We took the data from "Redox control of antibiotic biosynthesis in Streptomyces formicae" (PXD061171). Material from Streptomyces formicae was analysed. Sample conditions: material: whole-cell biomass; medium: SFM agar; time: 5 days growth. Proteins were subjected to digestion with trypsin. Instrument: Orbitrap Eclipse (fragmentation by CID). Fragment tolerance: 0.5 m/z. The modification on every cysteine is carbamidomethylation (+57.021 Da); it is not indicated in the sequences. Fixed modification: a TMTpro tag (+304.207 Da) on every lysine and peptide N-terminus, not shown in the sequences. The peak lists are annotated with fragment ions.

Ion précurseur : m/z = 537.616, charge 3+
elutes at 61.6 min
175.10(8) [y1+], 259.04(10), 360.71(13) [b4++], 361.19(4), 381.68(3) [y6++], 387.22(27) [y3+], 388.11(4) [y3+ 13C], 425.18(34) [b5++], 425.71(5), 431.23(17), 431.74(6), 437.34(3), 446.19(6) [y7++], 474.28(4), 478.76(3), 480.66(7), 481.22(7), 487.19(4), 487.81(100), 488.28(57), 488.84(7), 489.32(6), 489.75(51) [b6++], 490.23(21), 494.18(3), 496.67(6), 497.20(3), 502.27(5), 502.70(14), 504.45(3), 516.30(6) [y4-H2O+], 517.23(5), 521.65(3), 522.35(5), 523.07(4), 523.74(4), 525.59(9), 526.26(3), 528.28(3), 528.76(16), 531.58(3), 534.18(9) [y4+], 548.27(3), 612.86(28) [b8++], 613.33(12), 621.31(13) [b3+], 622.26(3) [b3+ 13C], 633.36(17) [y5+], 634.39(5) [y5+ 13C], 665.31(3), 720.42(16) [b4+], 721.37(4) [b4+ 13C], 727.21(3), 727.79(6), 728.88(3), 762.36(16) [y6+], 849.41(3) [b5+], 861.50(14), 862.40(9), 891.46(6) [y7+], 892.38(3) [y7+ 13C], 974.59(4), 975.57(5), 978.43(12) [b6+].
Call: TTNVEEVFPDR
Posterior probability: 0.99
Modified residues: only the fixed ones; Calculated monoisotopic mass: 1609.8272 Da; Intensity explained: 41%; Backbone bonds with an ion: 7 of 10; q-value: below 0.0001; Protein match: Glycerophosphoryl diester phosphodiesterase (KY5_1899, A0A291Q610); Position in protein: 96-106; Observed mass: 1609.826 Da